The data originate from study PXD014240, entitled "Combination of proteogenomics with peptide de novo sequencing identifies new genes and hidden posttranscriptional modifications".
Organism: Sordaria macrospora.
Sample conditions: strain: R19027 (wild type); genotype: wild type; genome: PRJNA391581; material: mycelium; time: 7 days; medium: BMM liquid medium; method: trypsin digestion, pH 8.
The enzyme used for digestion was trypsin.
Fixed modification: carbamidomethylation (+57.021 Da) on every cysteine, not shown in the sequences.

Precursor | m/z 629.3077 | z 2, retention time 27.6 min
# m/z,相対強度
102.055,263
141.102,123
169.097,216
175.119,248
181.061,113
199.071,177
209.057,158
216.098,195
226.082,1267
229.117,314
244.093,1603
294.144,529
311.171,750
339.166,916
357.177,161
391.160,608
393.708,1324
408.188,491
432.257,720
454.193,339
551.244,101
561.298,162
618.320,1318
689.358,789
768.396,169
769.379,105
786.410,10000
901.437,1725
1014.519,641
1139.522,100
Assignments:
175.119 → y1 +R
432.257 → y4 +SGI
561.298 → y5 +E
618.320 → y6 +G
689.358 → y7 +A
786.410 → y8 +P
393.708 → y8(2+)
901.437 → y9 +D
1014.519 → y10 +L
244.093 → b2 +EN
357.177 → b3 +L
768.396 → y8-H2O
769.379 → y8-NH3
226.082 → b2-H2O
339.166 → b3-H2O
454.193 → b4-H2O
551.244 → b5-H2O
102.055 → a1
216.098 → a2
141.102 → int. PA-CO
169.097 → int. PA
229.117 → int. LD
ID: ENLDPAGESGIR
Est. probability: 0.99
PTMs: none | Formula: C51H84N16O21 | Error: +0.9 ppm | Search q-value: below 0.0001